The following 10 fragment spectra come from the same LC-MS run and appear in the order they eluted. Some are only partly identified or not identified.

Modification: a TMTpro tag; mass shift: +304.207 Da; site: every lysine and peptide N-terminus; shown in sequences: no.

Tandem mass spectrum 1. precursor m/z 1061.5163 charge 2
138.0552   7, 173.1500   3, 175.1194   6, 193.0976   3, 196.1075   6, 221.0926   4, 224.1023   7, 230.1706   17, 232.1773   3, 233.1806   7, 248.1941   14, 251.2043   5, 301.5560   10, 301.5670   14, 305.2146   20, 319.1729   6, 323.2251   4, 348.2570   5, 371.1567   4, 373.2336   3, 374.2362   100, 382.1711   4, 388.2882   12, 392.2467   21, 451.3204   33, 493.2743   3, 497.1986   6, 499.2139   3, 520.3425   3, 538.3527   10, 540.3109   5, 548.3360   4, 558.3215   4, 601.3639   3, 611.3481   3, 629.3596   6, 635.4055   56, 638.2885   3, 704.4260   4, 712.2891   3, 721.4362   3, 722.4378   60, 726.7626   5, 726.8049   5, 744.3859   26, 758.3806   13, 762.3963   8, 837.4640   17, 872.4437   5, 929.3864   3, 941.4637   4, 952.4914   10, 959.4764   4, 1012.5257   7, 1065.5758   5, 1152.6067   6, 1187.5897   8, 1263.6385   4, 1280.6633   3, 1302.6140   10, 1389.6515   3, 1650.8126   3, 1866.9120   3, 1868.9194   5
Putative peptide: S[Phospho]PSADQSLDDSPSK
Estimated confidence: highly likely
Alternative assignments: SPS[Phospho]ADQSLDDSPSK (less likely)
The doubt is over which residue is modified.
Fragment ions for the first candidate:
138.0552   7 (?), 173.1500   3 (?), 175.1194   6 (?), 193.0976   3 (?), 196.1075   6 (?), 221.0926   4 (?), 224.1023   7 (?), 230.1706   17 (?), 232.1773   3 (?), 233.1806   7 (?), 248.1941   14 (?), 251.2043   5 (?), 301.5560   10 (?), 301.5670   14 (?), 305.2146   20 (whole tag), 319.1729   6 (?), 323.2251   4 (?), 348.2570   5 (?), 371.1567   4 (internal PSAD), 373.2336   3 (?), 374.2362   100 (?), 382.1711   4 (?), 388.2882   12 (?), 392.2467   21 (?), 451.3204   33 (y1), 493.2743   3 (?), 497.1986   6 (?), 499.2139   3 (internal PSADQ), 520.3425   3 (y2-H2O), 538.3527   10 (y2), 540.3109   5 (?), 548.3360   4 (?), 558.3215   4 (b3-H3PO4), 601.3639   3 (?), 611.3481   3 (?), 629.3596   6 (b4-H3PO4), 635.4055   56 (y3), 638.2885   3 (b3-H2O), 704.4260   4 (y4-H2O), 712.2891   3 (?), 721.4362   3 (?), 722.4378   60 (y4), 726.7626   5 (?), 726.8049   5 (?), 744.3859   26 (b5-H3PO4), 758.3806   13 (?), 762.3963   8 (?), 837.4640   17 (y5), 872.4437   5 (b6-H3PO4), 929.3864   3 (?), 941.4637   4 (?), 952.4914   10 (y6), 959.4764   4 (b7-H3PO4), 1012.5257   7 (precursor-H3PO4^2), 1065.5758   5 (y7), 1152.6067   6 (y8), 1187.5897   8 (b9-H3PO4), 1263.6385   4 (y9-NH3), 1280.6633   3 (y9), 1302.6140   10 (b10-H3PO4), 1389.6515   3 (b11-H3PO4), 1650.8126   3 (y13), 1866.9120   3 (?), 1868.9194   5 (?)

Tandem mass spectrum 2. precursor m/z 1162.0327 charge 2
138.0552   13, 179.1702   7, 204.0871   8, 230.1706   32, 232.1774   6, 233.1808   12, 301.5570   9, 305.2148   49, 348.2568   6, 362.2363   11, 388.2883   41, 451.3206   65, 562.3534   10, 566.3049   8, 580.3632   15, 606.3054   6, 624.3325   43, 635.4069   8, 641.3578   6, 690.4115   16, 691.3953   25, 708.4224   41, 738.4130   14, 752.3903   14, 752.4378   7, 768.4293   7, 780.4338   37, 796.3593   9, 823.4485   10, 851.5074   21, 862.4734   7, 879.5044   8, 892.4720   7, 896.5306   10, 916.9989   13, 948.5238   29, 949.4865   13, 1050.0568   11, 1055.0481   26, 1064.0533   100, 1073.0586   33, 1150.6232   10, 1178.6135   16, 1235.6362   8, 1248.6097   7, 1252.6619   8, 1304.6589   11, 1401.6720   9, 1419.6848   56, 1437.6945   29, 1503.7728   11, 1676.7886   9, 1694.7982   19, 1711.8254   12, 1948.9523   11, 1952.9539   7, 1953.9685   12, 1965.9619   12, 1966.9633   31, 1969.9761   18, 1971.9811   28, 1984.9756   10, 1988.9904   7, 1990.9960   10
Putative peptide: GFDRVS[Phospho]TEGS[Phospho]DQEK
Estimated confidence: more likely than not
Alternative assignments: GFDRVST[Phospho]EGS[Phospho]DQEK (less likely)
The doubt is over which residue is modified.
Fragment ions for the first candidate:
138.0552   13 (?), 179.1702   7 (?), 204.0871   8 (?), 230.1706   32 (?), 232.1774   6 (?), 233.1808   12 (?), 301.5570   9 (?), 305.2148   49 (whole tag), 348.2568   6 (?), 362.2363   11 (b1), 388.2883   41 (?), 451.3206   65 (y1), 562.3534   10 (y2-H2O), 566.3049   8 (?), 580.3632   15 (y2), 606.3054   6 (?), 624.3325   43 (b3), 635.4069   8 (?), 641.3578   6 (?), 690.4115   16 (y3-H2O), 691.3953   25 (y3-NH3), 708.4224   41 (y3), 738.4130   14 (?), 752.3903   14 (?), 752.4378   7 (a4), 768.4293   7 (?), 780.4338   37 (b4), 796.3593   9 (?), 823.4485   10 (y4), 851.5074   21 (a5), 862.4734   7 (b5-NH3), 879.5044   8 (b5), 892.4720   7 (y5-H3PO4), 896.5306   10 (?), 916.9989   13 (?), 948.5238   29 (b6-H3PO4), 949.4865   13 (y6-H3PO4), 1050.0568   11 (?), 1055.0481   26 (?), 1064.0533   100 (?), 1073.0586   33 (?), 1150.6232   10 (?), 1178.6135   16 (b8-H3PO4), 1235.6362   8 (b9-H3PO4), 1248.6097   7 (?), 1252.6619   8 (?), 1304.6589   11 (?), 1401.6720   9 (?), 1419.6848   56 (?), 1437.6945   29 (?), 1503.7728   11 (?), 1676.7886   9 (?), 1694.7982   19 (?), 1711.8254   12 (?), 1948.9523   11 (?), 1952.9539   7 (?), 1953.9685   12 (?), 1965.9619   12 (?), 1966.9633   31 (?), 1969.9761   18 (?), 1971.9811   28 (?), 1984.9756   10 (?), 1988.9904   7 (?), 1990.9960   10 (?)

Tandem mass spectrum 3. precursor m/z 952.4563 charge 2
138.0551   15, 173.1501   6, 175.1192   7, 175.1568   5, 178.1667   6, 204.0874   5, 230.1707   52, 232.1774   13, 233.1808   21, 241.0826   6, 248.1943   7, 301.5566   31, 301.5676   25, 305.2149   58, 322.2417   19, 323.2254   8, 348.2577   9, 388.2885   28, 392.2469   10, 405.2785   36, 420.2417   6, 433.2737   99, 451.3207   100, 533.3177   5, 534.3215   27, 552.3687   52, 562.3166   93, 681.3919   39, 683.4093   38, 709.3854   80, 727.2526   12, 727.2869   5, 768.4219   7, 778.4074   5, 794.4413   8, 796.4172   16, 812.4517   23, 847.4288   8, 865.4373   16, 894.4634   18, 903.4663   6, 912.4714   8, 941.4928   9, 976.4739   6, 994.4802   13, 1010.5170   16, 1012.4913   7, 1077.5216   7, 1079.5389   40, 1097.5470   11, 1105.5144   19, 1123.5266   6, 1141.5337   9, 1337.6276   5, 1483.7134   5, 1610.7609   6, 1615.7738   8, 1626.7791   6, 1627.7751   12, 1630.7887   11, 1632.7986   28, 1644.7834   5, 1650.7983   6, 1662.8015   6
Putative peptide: QEFSS[Phospho]EEMTK
Estimated confidence: almost certain
Fragment ions:
138.0551   15 (?), 173.1501   6 (?), 175.1192   7 (?), 175.1568   5 (?), 178.1667   6 (?), 204.0874   5 (?), 230.1707   52 (?), 232.1774   13 (?), 233.1808   21 (?), 241.0826   6 (?), 248.1943   7 (?), 301.5566   31 (?), 301.5676   25 (?), 305.2149   58 (whole tag), 322.2417   19 (?), 323.2254   8 (?), 348.2577   9 (?), 388.2885   28 (?), 392.2469   10 (?), 405.2785   36 (a1), 420.2417   6 (?), 433.2737   99 (b1), 451.3207   100 (y1), 533.3177   5 (?), 534.3215   27 (a2), 552.3687   52 (y2), 562.3166   93 (b2), 681.3919   39 (a3), 683.4093   38 (y3), 709.3854   80 (b3), 727.2526   12 (?), 727.2869   5 (?), 768.4219   7 (a4), 778.4074   5 (b4-H2O), 794.4413   8 (y4-H2O), 796.4172   16 (b4), 812.4517   23 (y4), 847.4288   8 (?), 865.4373   16 (b5-H3PO4), 894.4634   18 (?), 903.4663   6 (precursor-H3PO4^2), 912.4714   8 (?), 941.4928   9 (y5), 976.4739   6 (?), 994.4802   13 (b6-H3PO4), 1010.5170   16 (y6-H3PO4), 1012.4913   7 (?), 1077.5216   7 (?), 1079.5389   40 (?), 1097.5470   11 (y7-H3PO4), 1105.5144   19 (?), 1123.5266   6 (b7-H3PO4), 1141.5337   9 (?), 1337.6276   5 (?), 1483.7134   5 (?), 1610.7609   6 (?), 1615.7738   8 (?), 1626.7791   6 (?), 1627.7751   12 (?), 1630.7887   11 (?), 1632.7986   28 (?), 1644.7834   5 (?), 1650.7983   6 (?), 1662.8015   6 (?)

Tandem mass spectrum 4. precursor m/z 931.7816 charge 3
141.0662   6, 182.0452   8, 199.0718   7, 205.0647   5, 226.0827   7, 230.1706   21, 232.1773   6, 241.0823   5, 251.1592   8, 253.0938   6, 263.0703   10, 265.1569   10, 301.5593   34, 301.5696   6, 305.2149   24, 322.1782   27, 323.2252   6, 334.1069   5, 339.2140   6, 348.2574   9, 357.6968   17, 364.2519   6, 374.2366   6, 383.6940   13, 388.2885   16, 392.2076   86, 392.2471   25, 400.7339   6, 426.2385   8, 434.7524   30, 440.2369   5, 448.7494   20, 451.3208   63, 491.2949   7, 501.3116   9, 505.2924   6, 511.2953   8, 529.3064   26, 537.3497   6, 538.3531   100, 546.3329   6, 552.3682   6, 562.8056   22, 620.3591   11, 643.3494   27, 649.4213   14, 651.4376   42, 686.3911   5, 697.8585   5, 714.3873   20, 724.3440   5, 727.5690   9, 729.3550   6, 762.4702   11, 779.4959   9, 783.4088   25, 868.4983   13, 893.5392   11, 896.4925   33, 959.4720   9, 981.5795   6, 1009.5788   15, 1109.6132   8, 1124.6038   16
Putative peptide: SHNAS[Phospho]IIDM[Oxidation]GEESENQLSK
Estimated confidence: almost certain
Fragment ions:
141.0662   6 (?), 182.0452   8 (?), 199.0718   7 (?), 205.0647   5 (internal M[Oxidation]G), 226.0827   7 (?), 230.1706   21 (?), 232.1773   6 (?), 241.0823   5 (?), 251.1592   8 (?), 253.0938   6 (?), 263.0703   10 (internal DM[Oxidation]), 265.1569   10 (b2^2), 301.5593   34 (?), 301.5696   6 (?), 305.2149   24 (whole tag), 322.1782   27 (b3^2), 323.2252   6 (?), 334.1069   5 (internal M[Oxidation]GE), 339.2140   6 (?), 348.2574   9 (?), 357.6968   17 (b4^2), 364.2519   6 (a1), 374.2366   6 (?), 383.6940   13 (?), 388.2885   16 (?), 392.2076   86 (b5-H3PO4^2), 392.2471   25 (b1), 400.7339   6 (?), 426.2385   8 (?), 434.7524   30 (?), 440.2369   5 (?), 448.7494   20 (b6-H3PO4^2), 451.3208   63 (y1), 491.2949   7 (?), 501.3116   9 (a2), 505.2924   6 (b7-H3PO4^2), 511.2953   8 (b2-H2O), 529.3064   26 (b2), 537.3497   6 (?), 538.3531   100 (y2), 546.3329   6 (?), 552.3682   6 (?), 562.8056   22 (b8-H3PO4^2), 620.3591   11 (?), 643.3494   27 (b3), 649.4213   14 (?), 651.4376   42 (y3), 686.3911   5 (a4), 697.8585   5 (?), 714.3873   20 (b4), 724.3440   5 (?), 727.5690   9 (?), 729.3550   6 (b11-H3PO4^2), 762.4702   11 (y4-NH3), 779.4959   9 (y4), 783.4088   25 (b5-H3PO4), 868.4983   13 (?), 893.5392   11 (y5), 896.4925   33 (b6-H3PO4), 959.4720   9 (?), 981.5795   6 (?), 1009.5788   15 (b7-H3PO4), 1109.6132   8 (y7), 1124.6038   16 (b8-H3PO4)

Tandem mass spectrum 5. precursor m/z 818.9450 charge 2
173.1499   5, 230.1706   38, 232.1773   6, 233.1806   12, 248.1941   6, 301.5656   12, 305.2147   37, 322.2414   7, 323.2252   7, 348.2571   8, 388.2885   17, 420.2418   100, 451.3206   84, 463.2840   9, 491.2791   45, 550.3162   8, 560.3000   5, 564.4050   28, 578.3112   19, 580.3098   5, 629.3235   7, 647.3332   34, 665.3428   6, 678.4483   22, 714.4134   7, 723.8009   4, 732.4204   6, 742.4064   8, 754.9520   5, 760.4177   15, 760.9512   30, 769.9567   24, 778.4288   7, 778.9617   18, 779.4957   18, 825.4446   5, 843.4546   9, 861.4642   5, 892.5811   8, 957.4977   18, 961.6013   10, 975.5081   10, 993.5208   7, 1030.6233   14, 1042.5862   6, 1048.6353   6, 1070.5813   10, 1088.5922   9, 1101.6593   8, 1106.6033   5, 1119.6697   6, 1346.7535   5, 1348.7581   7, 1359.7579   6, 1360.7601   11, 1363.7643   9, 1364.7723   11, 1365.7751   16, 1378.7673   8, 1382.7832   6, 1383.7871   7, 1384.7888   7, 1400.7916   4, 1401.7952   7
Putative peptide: DASS[Phospho]LTNLK
Estimated confidence: highly likely
Alternative assignments: DASSLT[Phospho]NLK (less likely)
The doubt is over which residue is modified.
Fragment ions for the first candidate:
173.1499   5 (?), 230.1706   38 (?), 232.1773   6 (?), 233.1806   12 (?), 248.1941   6 (?), 301.5656   12 (?), 305.2147   37 (whole tag), 322.2414   7 (?), 323.2252   7 (?), 348.2571   8 (?), 388.2885   17 (?), 420.2418   100 (b1), 451.3206   84 (y1), 463.2840   9 (a2), 491.2791   45 (b2), 550.3162   8 (a3), 560.3000   5 (b3-H2O), 564.4050   28 (y2), 578.3112   19 (b3), 580.3098   5 (?), 629.3235   7 (?), 647.3332   34 (b4-H3PO4), 665.3428   6 (?), 678.4483   22 (y3), 714.4134   7 (?), 723.8009   4 (?), 732.4204   6 (?), 742.4064   8 (?), 754.9520   5 (?), 760.4177   15 (b5-H3PO4), 760.9512   30 (?), 769.9567   24 (precursor-H3PO4^2), 778.4288   7 (?), 778.9617   18 (?), 779.4957   18 (y4), 825.4446   5 (?), 843.4546   9 (?), 861.4642   5 (b6-H3PO4), 892.5811   8 (y5), 957.4977   18 (?), 961.6013   10 (y6-H3PO4), 975.5081   10 (b7-H3PO4), 993.5208   7 (?), 1030.6233   14 (?), 1042.5862   6 (?), 1048.6353   6 (y7-H3PO4), 1070.5813   10 (?), 1088.5922   9 (b8-H3PO4), 1101.6593   8 (?), 1106.6033   5 (?), 1119.6697   6 (y8-H3PO4), 1346.7535   5 (?), 1348.7581   7 (?), 1359.7579   6 (?), 1360.7601   11 (?), 1363.7643   9 (?), 1364.7723   11 (?), 1365.7751   16 (?), 1378.7673   8 (?), 1382.7832   6 (?), 1383.7871   7 (?), 1384.7888   7 (?), 1400.7916   4 (?), 1401.7952   7 (?)

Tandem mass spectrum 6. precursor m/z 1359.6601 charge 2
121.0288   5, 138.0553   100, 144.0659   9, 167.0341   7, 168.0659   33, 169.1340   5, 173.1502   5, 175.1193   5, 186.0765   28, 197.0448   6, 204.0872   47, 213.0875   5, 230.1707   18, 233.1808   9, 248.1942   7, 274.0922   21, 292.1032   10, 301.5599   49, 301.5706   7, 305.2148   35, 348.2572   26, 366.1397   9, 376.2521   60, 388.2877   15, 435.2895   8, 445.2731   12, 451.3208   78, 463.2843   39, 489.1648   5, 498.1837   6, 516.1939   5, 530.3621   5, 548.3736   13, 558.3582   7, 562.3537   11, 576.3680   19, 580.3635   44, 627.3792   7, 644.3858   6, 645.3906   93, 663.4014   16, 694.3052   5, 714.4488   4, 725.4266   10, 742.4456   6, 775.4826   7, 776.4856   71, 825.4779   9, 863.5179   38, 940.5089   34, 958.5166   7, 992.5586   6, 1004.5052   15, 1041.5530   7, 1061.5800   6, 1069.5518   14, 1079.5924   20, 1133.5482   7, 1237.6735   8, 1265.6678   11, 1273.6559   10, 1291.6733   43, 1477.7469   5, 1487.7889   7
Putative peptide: ASLS[Phospho]PM[Oxidation]DEPVPDSESPVEK
Estimated confidence: almost certain
Fragment ions:
121.0288   5 (?), 138.0553   100 (?), 144.0659   9 (?), 167.0341   7 (?), 168.0659   33 (?), 169.1340   5 (?), 173.1502   5 (?), 175.1193   5 (?), 186.0765   28 (?), 197.0448   6 (?), 204.0872   47 (?), 213.0875   5 (internal PD), 230.1707   18 (?), 233.1808   9 (?), 248.1942   7 (?), 274.0922   21 (?), 292.1032   10 (?), 301.5599   49 (?), 301.5706   7 (?), 305.2148   35 (whole tag), 348.2572   26 (a1), 366.1397   9 (?), 376.2521   60 (b1), 388.2877   15 (?), 435.2895   8 (a2), 445.2731   12 (b2-H2O), 451.3208   78 (y1), 463.2843   39 (b2), 489.1648   5 (internal PM[Oxidation]DE), 498.1837   6 (?), 516.1939   5 (internal PDSES), 530.3621   5 (?), 548.3736   13 (a3), 558.3582   7 (b3-H2O), 562.3537   11 (y2-H2O), 576.3680   19 (b3), 580.3635   44 (y2), 627.3792   7 (?), 644.3858   6 (?), 645.3906   93 (b4-H3PO4), 663.4014   16 (?), 694.3052   5 (?), 714.4488   4 (?), 725.4266   10 (?), 742.4456   6 (b5-H3PO4), 775.4826   7 (?), 776.4856   71 (y4), 825.4779   9 (?), 863.5179   38 (y5), 940.5089   34 (?), 958.5166   7 (?), 992.5586   6 (y6), 1004.5052   15 (b7-H3PO4), 1041.5530   7 (?), 1061.5800   6 (y7-H2O), 1069.5518   14 (?), 1079.5924   20 (y7), 1133.5482   7 (b8-H3PO4), 1237.6735   8 (?), 1265.6678   11 (?), 1273.6559   10 (y9-H2O), 1291.6733   43 (y9), 1477.7469   5 (?), 1487.7889   7 (y11)

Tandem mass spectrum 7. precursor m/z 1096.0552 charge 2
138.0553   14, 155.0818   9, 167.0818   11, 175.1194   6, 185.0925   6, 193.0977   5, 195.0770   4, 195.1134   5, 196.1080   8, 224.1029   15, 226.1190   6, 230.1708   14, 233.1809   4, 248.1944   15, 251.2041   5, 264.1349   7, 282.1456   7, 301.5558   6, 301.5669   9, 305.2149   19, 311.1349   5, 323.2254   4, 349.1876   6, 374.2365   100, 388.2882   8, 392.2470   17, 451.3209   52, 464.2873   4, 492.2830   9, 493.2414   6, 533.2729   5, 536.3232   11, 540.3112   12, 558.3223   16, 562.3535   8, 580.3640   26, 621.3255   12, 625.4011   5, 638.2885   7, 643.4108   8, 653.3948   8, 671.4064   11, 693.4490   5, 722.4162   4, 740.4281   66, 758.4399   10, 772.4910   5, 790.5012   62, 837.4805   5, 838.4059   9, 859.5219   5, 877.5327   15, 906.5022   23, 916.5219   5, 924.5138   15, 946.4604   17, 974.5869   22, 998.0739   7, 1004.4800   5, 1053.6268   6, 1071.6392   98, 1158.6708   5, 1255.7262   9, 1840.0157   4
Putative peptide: SPS[Phospho]LS[Phospho]PSPPSPIEK
Estimated confidence: about even
Alternative assignments: S[Phospho]PSLS[Phospho]PSPPSPIEK (about even)
The doubt is over which residue is modified.
Fragment ions for the first candidate:
138.0553   14 (?), 155.0818   9 (?), 167.0818   11 (internal PS-H2O), 175.1194   6 (?), 185.0925   6 (internal PS), 193.0977   5 (?), 195.0770   4 (?), 195.1134   5 (internal PP), 196.1080   8 (?), 224.1029   15 (?), 226.1190   6 (?), 230.1708   14 (?), 233.1809   4 (?), 248.1944   15 (?), 251.2041   5 (?), 264.1349   7 (internal PSP-H2O), 282.1456   7 (internal PSP), 301.5558   6 (?), 301.5669   9 (?), 305.2149   19 (whole tag), 311.1349   5 (?), 323.2254   4 (?), 349.1876   6 (?), 374.2365   100 (?), 388.2882   8 (?), 392.2470   17 (b1), 451.3209   52 (y1), 464.2873   4 (?), 492.2830   9 (internal PPSPI), 493.2414   6 (?), 533.2729   5 (?), 536.3232   11 (y7^2), 540.3112   12 (?), 558.3223   16 (b3-H3PO4), 562.3535   8 (y2-H2O), 580.3640   26 (y2), 621.3255   12 (internal PPSPIE), 625.4011   5 (?), 638.2885   7 (b3-H2O), 643.4108   8 (?), 653.3948   8 (?), 671.4064   11 (b4-H3PO4), 693.4490   5 (y3), 722.4162   4 (?), 740.4281   66 (?), 758.4399   10 (?), 772.4910   5 (y4-H2O), 790.5012   62 (y4), 837.4805   5 (?), 838.4059   9 (b5-H3PO4), 859.5219   5 (y5-H2O), 877.5327   15 (y5), 906.5022   23 (?), 916.5219   5 (?), 924.5138   15 (?), 946.4604   17 (?), 974.5869   22 (y6), 998.0739   7 (?), 1004.4800   5 (?), 1053.6268   6 (y7-H2O), 1071.6392   98 (y7), 1158.6708   5 (y8), 1255.7262   9 (y9), 1840.0157   4 (?)

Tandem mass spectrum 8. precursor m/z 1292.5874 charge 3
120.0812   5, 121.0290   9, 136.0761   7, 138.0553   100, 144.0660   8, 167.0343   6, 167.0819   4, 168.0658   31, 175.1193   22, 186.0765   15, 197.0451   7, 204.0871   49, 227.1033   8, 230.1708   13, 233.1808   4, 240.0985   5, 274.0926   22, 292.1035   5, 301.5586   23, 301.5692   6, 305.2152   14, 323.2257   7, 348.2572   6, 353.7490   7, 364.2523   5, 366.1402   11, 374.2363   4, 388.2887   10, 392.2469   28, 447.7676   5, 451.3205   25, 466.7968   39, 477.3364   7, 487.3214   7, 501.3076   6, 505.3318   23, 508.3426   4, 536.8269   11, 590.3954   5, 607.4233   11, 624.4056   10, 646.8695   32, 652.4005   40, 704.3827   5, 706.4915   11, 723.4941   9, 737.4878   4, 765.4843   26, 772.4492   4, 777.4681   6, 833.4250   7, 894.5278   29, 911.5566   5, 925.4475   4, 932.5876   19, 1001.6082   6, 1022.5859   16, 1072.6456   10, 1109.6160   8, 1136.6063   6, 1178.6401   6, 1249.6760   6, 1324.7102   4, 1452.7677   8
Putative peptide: SLFLEQSSAGQYTNS[Phospho]DEEDGYAS[Phospho]PEVKR
Estimated confidence: about even
Alternative assignments: SLFLEQSSAGQY[Phospho]TNSDEEDGYAS[Phospho]PEVKR (less likely); SLFLEQSSAGQYT[Phospho]NSDEEDGYAS[Phospho]PEVKR (less likely)
The doubt is over which residue is modified.
Fragment ions for the first candidate:
120.0812   5 (immonium F), 121.0290   9 (?), 136.0761   7 (immonium Y), 138.0553   100 (?), 144.0660   8 (?), 167.0343   6 (?), 167.0819   4 (?), 168.0658   31 (?), 175.1193   22 (y1), 186.0765   15 (?), 197.0451   7 (?), 204.0871   49 (?), 227.1033   8 (internal PE), 230.1708   13 (?), 233.1808   4 (?), 240.0985   5 (?), 274.0926   22 (?), 292.1035   5 (?), 301.5586   23 (?), 301.5692   6 (?), 305.2152   14 (whole tag), 323.2257   7 (?), 348.2572   6 (?), 353.7490   7 (y3^2), 364.2523   5 (a1), 366.1402   11 (?), 374.2363   4 (?), 388.2887   10 (?), 392.2469   28 (b1), 447.7676   5 (?), 451.3205   25 (?), 466.7968   39 (y5^2), 477.3364   7 (a2), 487.3214   7 (b2-H2O), 501.3076   6 (y6-H3PO4^2), 505.3318   23 (b2), 508.3426   4 (?), 536.8269   11 (y7-H3PO4^2), 590.3954   5 (y2-NH3), 607.4233   11 (y2), 624.4056   10 (a3), 646.8695   32 (y9-H3PO4^2), 652.4005   40 (b3), 704.3827   5 (y10-H3PO4^2), 706.4915   11 (y3), 723.4941   9 (?), 737.4878   4 (a4), 765.4843   26 (b4), 772.4492   4 (?), 777.4681   6 (?), 833.4250   7 (y12-H3PO4^2), 894.5278   29 (b5), 911.5566   5 (?), 925.4475   4 (?), 932.5876   19 (y5), 1001.6082   6 (y6-H3PO4), 1022.5859   16 (b6), 1072.6456   10 (y7-H3PO4), 1109.6160   8 (b7), 1136.6063   6 (?), 1178.6401   6 (b8-H2O), 1249.6760   6 (b9-H2O), 1324.7102   4 (b10), 1452.7677   8 (b11)

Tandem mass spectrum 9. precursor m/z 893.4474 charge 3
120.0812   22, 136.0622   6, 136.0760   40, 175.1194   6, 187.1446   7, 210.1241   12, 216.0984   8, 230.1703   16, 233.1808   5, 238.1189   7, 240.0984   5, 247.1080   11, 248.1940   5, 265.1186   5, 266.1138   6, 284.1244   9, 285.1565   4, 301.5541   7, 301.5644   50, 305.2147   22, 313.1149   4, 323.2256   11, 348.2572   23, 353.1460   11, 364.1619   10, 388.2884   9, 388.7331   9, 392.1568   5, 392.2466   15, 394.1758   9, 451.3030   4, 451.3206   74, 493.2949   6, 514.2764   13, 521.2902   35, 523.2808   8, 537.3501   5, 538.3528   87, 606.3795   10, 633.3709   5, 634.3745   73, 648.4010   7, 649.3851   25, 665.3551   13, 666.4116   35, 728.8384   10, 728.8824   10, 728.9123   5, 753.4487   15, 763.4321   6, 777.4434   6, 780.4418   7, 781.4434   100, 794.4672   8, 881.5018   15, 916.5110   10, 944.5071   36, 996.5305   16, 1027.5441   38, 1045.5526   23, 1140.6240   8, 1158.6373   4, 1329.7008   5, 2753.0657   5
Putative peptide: SELFYTLNGSS[Phospho]VDSQQSK
Estimated confidence: about even
Alternative assignments: SELFYTLNGS[Phospho]SVDSQQSK (less likely)
The doubt is over which residue is modified.
Fragment ions for the first candidate:
120.0812   22 (immonium F), 136.0622   6 (?), 136.0760   40 (immonium Y), 175.1194   6 (?), 187.1446   7 (?), 210.1241   12 (?), 216.0984   8 (internal SQ), 230.1703   16 (?), 233.1808   5 (?), 238.1189   7 (?), 240.0984   5 (?), 247.1080   11 (internal YT-H2O), 248.1940   5 (?), 265.1186   5 (internal YT), 266.1138   6 (?), 284.1244   9 (?), 285.1565   4 (internal LNG), 301.5541   7 (?), 301.5644   50 (?), 305.2147   22 (whole tag), 313.1149   4 (?), 323.2256   11 (?), 348.2572   23 (?), 353.1460   11 (?), 364.1619   10 (?), 388.2884   9 (?), 388.7331   9 (y4-H2O^2), 392.1568   5 (?), 392.2466   15 (b1), 394.1758   9 (?), 451.3030   4 (?), 451.3206   74 (y1), 493.2949   6 (a2), 514.2764   13 (?), 521.2902   35 (b2), 523.2808   8 (?), 537.3501   5 (?), 538.3528   87 (y2), 606.3795   10 (a3), 633.3709   5 (?), 634.3745   73 (b3), 648.4010   7 (y3-H2O), 649.3851   25 (y3-NH3), 665.3551   13 (?), 666.4116   35 (y3), 728.8384   10 (?), 728.8824   10 (?), 728.9123   5 (?), 753.4487   15 (a4), 763.4321   6 (b4-H2O), 777.4434   6 (y4-NH3), 780.4418   7 (?), 781.4434   100 (b4), 794.4672   8 (y4), 881.5018   15 (y5), 916.5110   10 (a5), 944.5071   36 (b5), 996.5305   16 (y6), 1027.5441   38 (b6-H2O), 1045.5526   23 (b6), 1140.6240   8 (b7-H2O), 1158.6373   4 (b7), 1329.7008   5 (b9), 2753.0657   5 (?)

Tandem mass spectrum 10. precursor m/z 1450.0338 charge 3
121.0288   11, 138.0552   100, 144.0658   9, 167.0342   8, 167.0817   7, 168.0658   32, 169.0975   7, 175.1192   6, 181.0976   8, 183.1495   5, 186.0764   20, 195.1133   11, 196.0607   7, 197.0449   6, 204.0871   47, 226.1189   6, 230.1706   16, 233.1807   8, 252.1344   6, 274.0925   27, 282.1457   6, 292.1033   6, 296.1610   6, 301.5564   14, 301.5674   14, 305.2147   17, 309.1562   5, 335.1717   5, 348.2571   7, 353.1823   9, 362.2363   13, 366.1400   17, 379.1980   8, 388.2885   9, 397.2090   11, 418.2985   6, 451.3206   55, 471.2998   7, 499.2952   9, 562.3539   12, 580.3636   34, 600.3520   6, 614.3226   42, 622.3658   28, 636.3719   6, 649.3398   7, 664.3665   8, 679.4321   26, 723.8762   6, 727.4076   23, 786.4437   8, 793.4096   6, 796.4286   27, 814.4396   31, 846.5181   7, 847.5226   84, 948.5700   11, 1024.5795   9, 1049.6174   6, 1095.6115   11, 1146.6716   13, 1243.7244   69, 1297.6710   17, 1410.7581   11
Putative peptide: GHDLSPLASDILTNTS[Phospho]GSM[Oxidation]DEGDDYLPPTTPAVEK
Estimated confidence: less likely
Alternative assignments: GHDLSPLASDILTNTSGS[Phospho]M[Oxidation]DEGDDYLPPTTPAVEK (less likely); GHDLSPLASDILT[Phospho]NTSGSM[Oxidation]DEGDDYLPPTTPAVEK (less likely); GHDLSPLASDILTNT[Phospho]SGSM[Oxidation]DEGDDYLPPTTPAVEK (less likely)
The doubt is over which residue is modified.
Fragment ions for the first candidate:
121.0288   11 (?), 138.0552   100 (?), 144.0658   9 (?), 167.0342   8 (?), 167.0817   7 (?), 168.0658   32 (?), 169.0975   7 (internal PA), 175.1192   6 (?), 181.0976   8 (?), 183.1495   5 (?), 186.0764   20 (?), 195.1133   11 (internal PP), 196.0607   7 (?), 197.0449   6 (?), 204.0871   47 (?), 226.1189   6 (?), 230.1706   16 (?), 233.1807   8 (?), 252.1344   6 (?), 274.0925   27 (?), 282.1457   6 (?), 292.1033   6 (?), 296.1610   6 (internal PPT), 301.5564   14 (?), 301.5674   14 (?), 305.2147   17 (whole tag), 309.1562   5 (?), 335.1717   5 (?), 348.2571   7 (?), 353.1823   9 (?), 362.2363   13 (b1), 366.1400   17 (?), 379.1980   8 (?), 388.2885   9 (?), 397.2090   11 (internal PPTT), 418.2985   6 (?), 451.3206   55 (y1), 471.2998   7 (a2), 499.2952   9 (b2), 562.3539   12 (y2-H2O), 580.3636   34 (y2), 600.3520   6 (?), 614.3226   42 (b3), 622.3658   28 (y9^2), 636.3719   6 (?), 649.3398   7 (b10^2), 664.3665   8 (?), 679.4321   26 (y3), 723.8762   6 (?), 727.4076   23 (b4), 786.4437   8 (a5), 793.4096   6 (?), 796.4286   27 (b5-H2O), 814.4396   31 (b5), 846.5181   7 (?), 847.5226   84 (y5), 948.5700   11 (y6), 1024.5795   9 (b7), 1049.6174   6 (y7), 1095.6115   11 (b8), 1146.6716   13 (y8), 1243.7244   69 (y9), 1297.6710   17 (b10), 1410.7581   11 (b11)

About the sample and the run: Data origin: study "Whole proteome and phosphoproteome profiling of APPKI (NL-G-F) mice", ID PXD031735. This one is from Mus musculus. The protease used was trypsin. The spectra come from Q Exactive HF, and fragmentation was by HCD.